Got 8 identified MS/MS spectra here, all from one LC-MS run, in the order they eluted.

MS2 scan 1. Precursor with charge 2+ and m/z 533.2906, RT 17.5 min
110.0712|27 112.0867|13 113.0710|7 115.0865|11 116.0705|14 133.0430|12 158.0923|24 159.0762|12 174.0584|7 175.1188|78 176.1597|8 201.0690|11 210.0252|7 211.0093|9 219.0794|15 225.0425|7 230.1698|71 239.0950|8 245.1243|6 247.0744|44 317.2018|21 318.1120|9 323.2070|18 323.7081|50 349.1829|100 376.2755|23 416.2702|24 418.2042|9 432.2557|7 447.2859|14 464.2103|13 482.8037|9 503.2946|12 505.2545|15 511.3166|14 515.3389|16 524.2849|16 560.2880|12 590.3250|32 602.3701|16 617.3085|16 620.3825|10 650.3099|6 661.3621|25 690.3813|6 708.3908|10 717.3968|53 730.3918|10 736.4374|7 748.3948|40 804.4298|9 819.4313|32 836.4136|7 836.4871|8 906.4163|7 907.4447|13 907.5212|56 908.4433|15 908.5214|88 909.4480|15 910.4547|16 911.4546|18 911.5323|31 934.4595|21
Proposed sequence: (tmt)-SVVSN(deam)SSR [99%]
PTMs: a TMT 6/10/11-plex tag on the N-terminus and deamidation on N5 | Calculated monoisotopic mass: 1064.5665 Da | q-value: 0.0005 | Species: Mus musculus | Order not shown by the fragments: none
Marked peaks:
| m/z | ion |
|---|---|
| 349.1829 | y3 |
| 175.1188 | y1 |
| 230.1698 | cleaved tag |
| 717.3968 | b5 |
| 158.0923 | y1-17 |
| 416.2702 | b2 |
| 317.2018 | b1 |
| 515.3389 | b3 |
| 524.2849 | prec-18^2 |
| 602.3701 | b4 |
| 112.0867 | imm. R-17 |
| 464.2103 | y4 |
| 804.4298 | b6 |
| 650.3099 | y6 |
| 245.1243 | y2-17 |

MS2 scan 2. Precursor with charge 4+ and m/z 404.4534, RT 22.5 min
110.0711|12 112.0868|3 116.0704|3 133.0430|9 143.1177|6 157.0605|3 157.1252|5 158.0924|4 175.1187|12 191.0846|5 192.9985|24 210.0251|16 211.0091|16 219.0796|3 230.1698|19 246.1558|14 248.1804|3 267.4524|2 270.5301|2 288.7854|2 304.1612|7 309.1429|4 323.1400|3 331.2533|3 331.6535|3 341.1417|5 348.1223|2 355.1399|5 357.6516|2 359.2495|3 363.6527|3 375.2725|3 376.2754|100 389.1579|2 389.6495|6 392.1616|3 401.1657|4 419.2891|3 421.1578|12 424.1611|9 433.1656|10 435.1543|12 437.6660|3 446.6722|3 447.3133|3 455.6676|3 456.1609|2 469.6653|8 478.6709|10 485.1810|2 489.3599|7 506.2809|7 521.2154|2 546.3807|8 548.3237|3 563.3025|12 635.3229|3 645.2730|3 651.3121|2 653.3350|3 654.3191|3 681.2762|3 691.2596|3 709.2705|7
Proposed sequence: M(ox)AEHSHC(cam)SLGIK(tmt) [99%]
PTMs: oxidation on M1, carbamidomethylation on C7 and a TMT 6/10/11-plex tag on K12 | Calculated monoisotopic mass: 1613.7857 Da | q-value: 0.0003 | Species: Mus musculus | Order not shown by the fragments: M1-A2, S5-H6
Marked peaks:
| m/z | ion |
|---|---|
| 376.2754 | y1 |
| 230.1698 | cleaved tag |
| 435.1543 | b7^2 |
| 110.0711 | imm. H |
| 478.6709 | b8^2 |
| 133.0430 | imm. C(cam) |
| 546.3807 | y3 |
| 469.6653 | b8-18^2 |
| 709.2705 | b6 |
| 489.3599 | y2 |
| 355.1399 | b6^2 |
| 191.0846 | a2 |
| 219.0796 | b2 |
| 359.2495 | y1-17 |
| 645.2730 | b6-64 |
| 691.2596 | b6-18 |
| 681.2762 | a6 |
| 348.1223 | b3 |
| 485.1810 | b4 |

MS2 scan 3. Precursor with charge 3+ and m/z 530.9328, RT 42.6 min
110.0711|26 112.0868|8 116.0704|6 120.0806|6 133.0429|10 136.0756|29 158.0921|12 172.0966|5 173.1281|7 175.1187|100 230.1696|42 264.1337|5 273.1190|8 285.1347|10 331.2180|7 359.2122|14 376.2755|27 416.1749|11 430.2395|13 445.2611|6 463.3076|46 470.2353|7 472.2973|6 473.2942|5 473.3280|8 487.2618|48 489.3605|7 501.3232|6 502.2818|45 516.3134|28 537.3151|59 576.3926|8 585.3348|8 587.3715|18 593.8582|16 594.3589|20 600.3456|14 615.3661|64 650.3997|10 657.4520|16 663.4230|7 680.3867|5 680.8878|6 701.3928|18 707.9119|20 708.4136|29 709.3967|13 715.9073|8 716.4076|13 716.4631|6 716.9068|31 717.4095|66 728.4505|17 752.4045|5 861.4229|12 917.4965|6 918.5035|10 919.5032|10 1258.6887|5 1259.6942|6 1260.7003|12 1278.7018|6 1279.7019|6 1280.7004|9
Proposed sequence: FHMYEGYSLSK(tmt) [85%]
PTMs: a TMT 6/10/11-plex tag on K11 | Calculated monoisotopic mass: 1589.7751 Da | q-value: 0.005 | Order not shown by the fragments: F1-H2, Y4-Y7
Marked peaks:
| m/z | ion |
|---|---|
| 463.3076 | y2 |
| 230.1696 | cleaved tag |
| 136.0756 | imm. Y |
| 376.2755 | y1 |
| 110.0711 | imm. H |
| 416.1749 | b3 |
| 285.1347 | b2 |
| 576.3926 | y3 |
| 663.4230 | y4 |
| 120.0806 | imm. F |

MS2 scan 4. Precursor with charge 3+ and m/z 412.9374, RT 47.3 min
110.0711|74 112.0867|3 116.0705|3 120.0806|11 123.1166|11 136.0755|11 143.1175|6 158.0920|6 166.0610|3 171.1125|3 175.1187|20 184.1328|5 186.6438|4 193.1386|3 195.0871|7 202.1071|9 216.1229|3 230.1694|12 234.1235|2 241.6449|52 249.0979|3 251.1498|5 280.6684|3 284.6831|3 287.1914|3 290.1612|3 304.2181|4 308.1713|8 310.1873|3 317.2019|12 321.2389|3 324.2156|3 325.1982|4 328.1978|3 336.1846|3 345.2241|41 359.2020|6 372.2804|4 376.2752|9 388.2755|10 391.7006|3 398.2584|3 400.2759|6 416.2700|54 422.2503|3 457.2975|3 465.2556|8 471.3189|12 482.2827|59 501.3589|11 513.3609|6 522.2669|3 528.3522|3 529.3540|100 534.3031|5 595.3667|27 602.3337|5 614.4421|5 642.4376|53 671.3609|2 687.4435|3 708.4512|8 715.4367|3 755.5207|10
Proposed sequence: (tmt)-SVLLLHGIR [99%]
PTMs: a TMT 6/10/11-plex tag on the N-terminus | Calculated monoisotopic mass: 1235.7917 Da | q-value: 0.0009 | Species: Mus musculus | Peptide ends: one end was not made by the enzyme | Order not shown by the fragments: G7-I8
Marked peaks:
| m/z | ion |
|---|---|
| 529.3540 | b3 |
| 110.0711 | imm. H |
| 482.2827 | y4 |
| 416.2700 | b2 |
| 642.4376 | b4 |
| 241.6449 | y4^2 |
| 345.2241 | y3 |
| 595.3667 | y5 |
| 175.1187 | y1 |
| 317.2019 | b1 |
| 230.1694 | cleaved tag |
| 501.3589 | a3 |
| 388.2755 | a2 |
| 755.5207 | b5 |
| 465.2556 | y4-17 |
| 308.1713 | int LHG |
| 708.4512 | y6 |
| 195.0871 | int HG |
| 158.0920 | y1-17 |
| 143.1175 | int GI-28 |
| 251.1498 | int LH |
| 614.4421 | a4 |
| 328.1978 | y3-17 |
| 171.1125 | int GI |
| 398.2584 | b2-18 |
| 112.0867 | imm. R-17 |

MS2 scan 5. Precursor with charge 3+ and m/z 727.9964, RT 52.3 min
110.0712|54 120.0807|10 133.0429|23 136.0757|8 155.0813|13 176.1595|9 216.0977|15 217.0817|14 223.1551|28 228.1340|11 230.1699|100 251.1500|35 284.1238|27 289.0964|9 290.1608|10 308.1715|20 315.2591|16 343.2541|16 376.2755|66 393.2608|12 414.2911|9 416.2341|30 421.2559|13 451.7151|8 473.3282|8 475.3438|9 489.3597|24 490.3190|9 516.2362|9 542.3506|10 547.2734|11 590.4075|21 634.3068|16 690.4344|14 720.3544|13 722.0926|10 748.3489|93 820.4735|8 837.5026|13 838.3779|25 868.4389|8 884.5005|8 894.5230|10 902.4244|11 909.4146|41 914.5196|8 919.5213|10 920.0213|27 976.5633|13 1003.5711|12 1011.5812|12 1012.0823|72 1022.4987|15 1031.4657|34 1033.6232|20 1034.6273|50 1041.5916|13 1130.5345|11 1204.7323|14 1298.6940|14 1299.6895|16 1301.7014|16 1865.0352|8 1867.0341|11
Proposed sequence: (tmt)-GEMSNPGEVC(cam)SALNLC(cam)QS [90%]
PTMs: a TMT 6/10/11-plex tag on the N-terminus, carbamidomethylation on C10 and carbamidomethylation on C16 | Calculated monoisotopic mass: 2180.9703 Da | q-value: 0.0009 | Species: Mus musculus | Peptide ends: one end was not made by the enzyme | Order not shown by the fragments: G1-E2, P6-G7, C10-S18
Marked peaks:
| m/z | ion |
|---|---|
| 230.1699 | cleaved tag |
| 748.3489 | b5 |
| 1031.4657 | b8 |
| 416.2341 | b2 |
| 133.0429 | imm. C(cam) |
| 634.3068 | b4 |
| 216.0977 | y2-18 |
| 217.0817 | y2-17 |
| 720.3544 | a5 |
| 547.2734 | b3 |
| 902.4244 | b7 |
| 1130.5345 | b9 |

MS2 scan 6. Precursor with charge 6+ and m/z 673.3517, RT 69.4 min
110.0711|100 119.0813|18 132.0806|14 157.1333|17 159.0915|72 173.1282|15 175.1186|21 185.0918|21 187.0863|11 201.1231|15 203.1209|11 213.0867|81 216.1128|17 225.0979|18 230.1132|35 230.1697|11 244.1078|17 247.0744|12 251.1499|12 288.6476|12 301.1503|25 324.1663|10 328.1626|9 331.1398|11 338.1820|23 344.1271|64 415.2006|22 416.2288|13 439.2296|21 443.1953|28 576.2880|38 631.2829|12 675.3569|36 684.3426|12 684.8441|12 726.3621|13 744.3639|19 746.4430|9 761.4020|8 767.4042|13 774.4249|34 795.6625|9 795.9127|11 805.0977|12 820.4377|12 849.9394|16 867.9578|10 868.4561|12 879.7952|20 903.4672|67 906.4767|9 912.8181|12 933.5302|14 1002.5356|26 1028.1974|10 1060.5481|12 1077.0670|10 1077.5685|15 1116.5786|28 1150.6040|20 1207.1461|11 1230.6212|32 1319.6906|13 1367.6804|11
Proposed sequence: ISGWTQALPDMVVSHLFGK(tmt)EEIHNNVEVVHTYR [99%]
PTMs: a TMT 6/10/11-plex tag on K19 | Calculated monoisotopic mass: 4034.0675 Da | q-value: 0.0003 | Species: Mus musculus | Order not shown by the fragments: I1-S2, G3-A7, L8-V12, S14-H15, G18-I22
Marked peaks:
| m/z | ion |
|---|---|
| 110.0711 | imm. H |
| 213.0867 | int PD |
| 159.0915 | imm. W |
| 903.4672 | y7 |
| 344.1271 | int PDM |
| 576.2880 | y4 |
| 675.3569 | y5 |
| 230.1132 | int TQ |
| 774.4249 | y6 |
| 1230.6212 | y10 |
| 1116.5786 | y9 |
| 443.1953 | int PDMV |
| 1002.5356 | y8 |
| 301.1503 | int TQA |
| 338.1820 | y2 |
| 439.2296 | y3 |
| 185.0918 | int PD-28 |
| 175.1186 | y1 |
| 1150.6040 | y17^2 |
| 879.7952 | y20^3 |
| 744.3639 | b7 |
| 225.0979 | int SH |
| 244.1078 | int GW |
| 216.1128 | int GW-28 |
| 173.1282 | a2 |
| 1077.5685 | y16^2 13C |
| 201.1231 | b2 |
| 767.4042 | y17^3 |
| 726.3621 | b7-18 |
| 247.0744 | int DM |
| 912.8181 | y21^3 |
| 805.0977 | y18^3 |
| 684.8441 | y11^2 13C |
| 288.6476 | y4^2 |
| 251.1499 | int HL |
| 684.3426 | y11^2 |
| 331.1398 | int SGW |
| 230.1697 | cleaved tag |
| 1207.1461 | y18^2 |
| 1367.6804 | y11 |
| 324.1663 | int VSH |
| 1077.0670 | y16^2 |
| 328.1626 | int NNV |

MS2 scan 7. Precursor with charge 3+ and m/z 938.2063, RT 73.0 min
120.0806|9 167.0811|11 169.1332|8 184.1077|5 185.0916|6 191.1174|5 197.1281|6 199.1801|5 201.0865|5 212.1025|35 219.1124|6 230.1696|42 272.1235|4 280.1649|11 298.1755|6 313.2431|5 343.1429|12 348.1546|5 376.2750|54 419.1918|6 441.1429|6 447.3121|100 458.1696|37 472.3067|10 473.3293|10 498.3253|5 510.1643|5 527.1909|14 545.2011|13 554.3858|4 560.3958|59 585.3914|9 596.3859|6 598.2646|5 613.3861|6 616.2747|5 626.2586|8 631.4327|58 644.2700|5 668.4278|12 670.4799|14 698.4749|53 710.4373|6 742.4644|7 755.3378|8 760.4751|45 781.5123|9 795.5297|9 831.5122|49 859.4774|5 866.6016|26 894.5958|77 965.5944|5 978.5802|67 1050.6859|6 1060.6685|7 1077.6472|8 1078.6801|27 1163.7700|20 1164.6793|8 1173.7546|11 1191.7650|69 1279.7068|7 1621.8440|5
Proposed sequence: ILNK(tmt)PVPSLPNMDSVFAEAIAK(tmt) [99%]
PTMs: a TMT 6/10/11-plex tag on K4 and a TMT 6/10/11-plex tag on K22 | Calculated monoisotopic mass: 2811.5974 Da | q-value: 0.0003 | Species: Mus musculus | Order not shown by the fragments: I1-K4, P7-S8, P10-M12
Marked peaks:
| m/z | ion |
|---|---|
| 447.3121 | y2 |
| 894.5958 | b6 |
| 1191.7650 | b9 |
| 978.5802 | y7 |
| 560.3958 | y3 |
| 631.4327 | y4 |
| 376.2750 | y1 |
| 698.4749 | b4 |
| 831.5122 | y6 |
| 760.4751 | y5 |
| 230.1696 | cleaved tag |
| 458.1696 | int PNMD |
| 212.1025 | int PN |
| 1078.6801 | b8 |
| 866.6016 | a6 |
| 1163.7700 | a9 |
| 670.4799 | a4 |
| 545.2011 | int PNMDS |
| 343.1429 | int PNM |
| 668.4278 | int NK(tmt)PV |
| 280.1649 | int PSL-18 |
| 1173.7546 | b9-18 |
| 167.0811 | int PS-18 |
| 472.3067 | int NK(tmt) |
| 795.5297 | b5 |
| 585.3914 | int LNK(tmt) |
| 120.0806 | imm. F |
| 1164.6793 | y9 |
| 1077.6472 | y8 |
| 169.1332 | int PV-28 |
| 1279.7068 | y10 |
| 742.4644 | y5-18 |
| 1060.6685 | b8-18 |
| 298.1755 | int PSL |
| 197.1281 | int PV |
| 185.0916 | int PS |
| 219.1124 | int FA |
| 1050.6859 | a8 |
| 419.1918 | int FAEA |
| 596.3859 | b9^2 |
| 1621.8440 | y13 |
| 644.2700 | int PNMDSV |
| 199.1801 | a2 |
| 184.1077 | int PN-28 |
| 348.1546 | int FAE |
| 191.1174 | int FA-28 |
| 859.4774 | b14-18^2 |
| 201.0865 | int AE |
| 272.1235 | int AEA |
| 554.3858 | int K(tmt)PV |

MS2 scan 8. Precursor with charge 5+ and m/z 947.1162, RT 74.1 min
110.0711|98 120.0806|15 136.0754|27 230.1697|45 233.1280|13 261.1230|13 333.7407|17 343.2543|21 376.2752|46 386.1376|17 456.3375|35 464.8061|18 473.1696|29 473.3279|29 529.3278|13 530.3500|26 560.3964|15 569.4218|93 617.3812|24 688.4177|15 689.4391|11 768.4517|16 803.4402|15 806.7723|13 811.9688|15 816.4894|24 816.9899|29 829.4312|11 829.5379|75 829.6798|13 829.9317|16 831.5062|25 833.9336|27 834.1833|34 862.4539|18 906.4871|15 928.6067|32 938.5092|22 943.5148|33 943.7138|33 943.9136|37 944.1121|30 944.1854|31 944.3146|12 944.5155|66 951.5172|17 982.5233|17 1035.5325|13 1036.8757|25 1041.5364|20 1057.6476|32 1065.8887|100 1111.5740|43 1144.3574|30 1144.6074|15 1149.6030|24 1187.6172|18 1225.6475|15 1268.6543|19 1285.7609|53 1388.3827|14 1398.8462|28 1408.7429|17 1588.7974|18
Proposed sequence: (tmt)-LILPYVELDLHSYDLGIENRDATNDQVTK(tmt)DAAEAIK(tmt) with an M+1 precursor [95%]
PTMs: a TMT 6/10/11-plex tag on the N-terminus, a TMT 6/10/11-plex tag on K29 and a TMT 6/10/11-plex tag on K36 | Calculated monoisotopic mass: 4729.5423 Da | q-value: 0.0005 | Species: Mus musculus | Order not shown by the fragments: P4-Y5, G16-E18, N19-D25, Q26-D30, A34-I35
Marked peaks:
| m/z | ion |
|---|---|
| 1065.8887 | y25^3 |
| 110.0711 | imm. H |
| 569.4218 | b3 |
| 829.5379 | b5 |
| 944.5155 | y22^3 13C |
| 1285.7609 | b9 |
| 376.2752 | y1 |
| 230.1697 | cleaved tag |
| 1111.5740 | y26^3 |
| 943.9136 | prec-17^5 13C2 |
| 456.3375 | b2 |
| 943.7138 | prec-17^5 13C |
| 943.5148 | prec-17^5 |
| 1057.6476 | b7 |
| 928.6067 | b6 |
| 944.1854 | y22^3 |
| 944.1121 | prec-17^5 13C3 |
| 816.9899 | y11^2 13C |
| 1398.8462 | b10 |
| 136.0754 | imm. Y |
| 831.5062 | y6 |
| 1036.8757 | y24^3 |
| 816.4894 | y11^2 |
| 343.2543 | b1 |
| 1187.6172 | y28^3 |
| 982.5233 | y23^3 |
| 768.4517 | b11^2 |
| 560.3964 | y3 |
| 906.4871 | y21^3 |
| 811.9688 | b12^2 |
| 233.1280 | int PY-28 |
| 261.1230 | int PY |
| 806.7723 | y18^3 |
| 689.4391 | y4 |

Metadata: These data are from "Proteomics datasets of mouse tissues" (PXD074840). Sample organism: Mus musculus. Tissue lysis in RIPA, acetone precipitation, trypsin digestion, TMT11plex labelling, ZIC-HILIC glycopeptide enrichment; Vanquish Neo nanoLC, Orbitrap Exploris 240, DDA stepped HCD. Recorded for this sample: strain: C57BL/6N; sex: male and female mixed in TMT set. Protease: trypsin. MS2 spectra: HCD, acquired on Orbitrap Exploris 240.